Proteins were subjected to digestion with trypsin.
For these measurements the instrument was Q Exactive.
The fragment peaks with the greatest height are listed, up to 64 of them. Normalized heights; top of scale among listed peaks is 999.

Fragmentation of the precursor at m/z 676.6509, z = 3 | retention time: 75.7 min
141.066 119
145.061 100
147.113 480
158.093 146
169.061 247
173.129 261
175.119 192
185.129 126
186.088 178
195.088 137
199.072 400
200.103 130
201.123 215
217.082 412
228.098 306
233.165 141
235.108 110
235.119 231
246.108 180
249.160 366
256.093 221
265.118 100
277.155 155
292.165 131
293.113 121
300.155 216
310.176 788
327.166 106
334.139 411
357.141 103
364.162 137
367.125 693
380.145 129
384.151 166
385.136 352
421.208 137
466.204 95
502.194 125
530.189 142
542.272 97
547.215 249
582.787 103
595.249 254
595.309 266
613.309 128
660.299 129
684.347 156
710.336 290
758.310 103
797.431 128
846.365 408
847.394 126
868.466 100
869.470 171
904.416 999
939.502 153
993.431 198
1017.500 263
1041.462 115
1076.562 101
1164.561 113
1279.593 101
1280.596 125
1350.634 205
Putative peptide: QGSEYIADFIGHDGVEYK, probability 0.99
Calculated monoisotopic mass: 2026.9272 Da; Mass error: +1.8 ppm; Termini: one end was not made by the enzyme
Assignments:
145.061 GS internal
147.113 y1
158.093 a2
169.061 b2-NH3
185.129 IA internal
186.088 b2
195.088 GH internal
199.072 SE-H2O internal
217.082 SE internal
249.160 YI-CO internal
256.093 b3-NH3
265.118 EY-CO internal
277.155 YI internal
292.165 y2-H2O
293.113 EY internal
300.155 IAD internal
310.176 y2
334.139 ADF internal
380.145 SEY internal
384.151 b4-H2O
385.136 b4-NH3
421.208 y3-H2O
547.215 b5-H2O
582.787 y10++
595.309 y5
660.299 b6-H2O
710.336 y6
846.365 b8-H2O
847.394 y7
904.416 y8
993.431 b9-H2O
1017.500 y9
1164.561 y10
1279.593 y11
1280.596 y11 M+1
1350.634 y12